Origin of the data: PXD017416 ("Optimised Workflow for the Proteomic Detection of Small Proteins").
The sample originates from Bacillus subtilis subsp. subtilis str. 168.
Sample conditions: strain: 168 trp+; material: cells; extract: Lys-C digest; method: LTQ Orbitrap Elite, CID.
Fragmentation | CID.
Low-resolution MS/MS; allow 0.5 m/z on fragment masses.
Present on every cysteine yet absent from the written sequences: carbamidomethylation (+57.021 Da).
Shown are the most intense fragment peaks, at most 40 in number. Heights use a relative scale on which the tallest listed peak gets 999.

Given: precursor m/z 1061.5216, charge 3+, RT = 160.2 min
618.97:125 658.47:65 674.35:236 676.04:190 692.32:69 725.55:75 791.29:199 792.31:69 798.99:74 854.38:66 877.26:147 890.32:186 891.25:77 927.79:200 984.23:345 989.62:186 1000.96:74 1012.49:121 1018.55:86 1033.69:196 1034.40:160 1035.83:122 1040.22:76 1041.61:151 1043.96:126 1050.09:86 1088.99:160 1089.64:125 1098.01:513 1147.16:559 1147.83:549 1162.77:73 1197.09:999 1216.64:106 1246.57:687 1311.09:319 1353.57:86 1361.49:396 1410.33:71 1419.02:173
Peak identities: 1197.09 y21++, 1246.57 y22++, 1147.16 y20++, 1098.01 y19++, 1361.49 y24++, 984.23 y17++, 1311.09 y23++, 674.35 b6-H2O, 927.79 y16++, 791.29 b7, 1033.69 y18++, 676.04 y12++, 989.62 b9, 890.32 b8, 1419.02 y25++, 618.97 y11++ or y16+++, 1216.64 b11, 1018.55 y27+++, 891.25 b8 13C, 725.55 y13++, 798.99 y14++, 792.31 b7 13C, 692.32 b6
Possible identities:
#1 (+43.01)-SDTDTEVVVQVIEQFVNGGLETEEAFRK, probability 85%
#2 another sequence or form, probability 15%
Calculated monoisotopic mass: 3181.5415 Da | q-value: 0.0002 | Precursor neutral mass: 3181.543 Da | Order taken from the database: D2-T3, E13-Q14, N17-K28